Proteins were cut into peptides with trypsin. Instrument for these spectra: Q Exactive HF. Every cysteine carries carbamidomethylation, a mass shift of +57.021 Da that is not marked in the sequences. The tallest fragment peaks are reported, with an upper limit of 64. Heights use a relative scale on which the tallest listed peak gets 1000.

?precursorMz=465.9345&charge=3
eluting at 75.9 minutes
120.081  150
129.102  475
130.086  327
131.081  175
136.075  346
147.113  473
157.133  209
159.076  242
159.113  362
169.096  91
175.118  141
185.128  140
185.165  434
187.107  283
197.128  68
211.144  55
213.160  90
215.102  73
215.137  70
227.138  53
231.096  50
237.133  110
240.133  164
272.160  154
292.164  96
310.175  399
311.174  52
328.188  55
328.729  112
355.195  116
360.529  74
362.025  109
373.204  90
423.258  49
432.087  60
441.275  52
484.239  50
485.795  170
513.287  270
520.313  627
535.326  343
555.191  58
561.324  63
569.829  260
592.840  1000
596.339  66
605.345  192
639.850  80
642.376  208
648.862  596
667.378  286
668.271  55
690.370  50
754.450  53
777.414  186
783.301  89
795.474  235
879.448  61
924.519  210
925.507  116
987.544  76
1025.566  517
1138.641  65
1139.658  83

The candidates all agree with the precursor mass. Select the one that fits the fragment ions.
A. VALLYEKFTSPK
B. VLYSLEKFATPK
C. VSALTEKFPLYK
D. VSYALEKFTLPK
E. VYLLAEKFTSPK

Answer: C
Matching b and y ions: 2 for A, 3 for B, 14 for C, 4 for D and 2 for E.

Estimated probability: 0.99
Peak identities: 520.31 is y4, 648.86 is y11^2, 1025.57 is y8, 129.10 is y1-18, 147.11 is y1, 310.18 is y2, 159.11 is a2, 136.08 is imm(Y), 130.09 is y1-17, 667.38 is y5, 187.11 is b2, 513.29 is y8^2, 569.83 is y9^2, 159.08 is internal-SA, 795.47 is y6, 924.52 is y7, 157.13 is internal-AL-28, 605.35 is y10^2, 131.08 is internal-SA-28, 240.13 is b3-18, 272.16 is internal-SAL, 120.08 is imm(F), 185.13 is internal-AL, 292.16 is y2-18, 169.10 is b2-18, 373.20 is internal-SALT, 639.85 is y11-18^2, 215.14 is internal-LT, 197.13 is internal-LT-18, 596.34 is y10-18^2, 1138.64 is y9, 211.14 is internal-PL, 231.10 is internal-TE, 423.26 is y3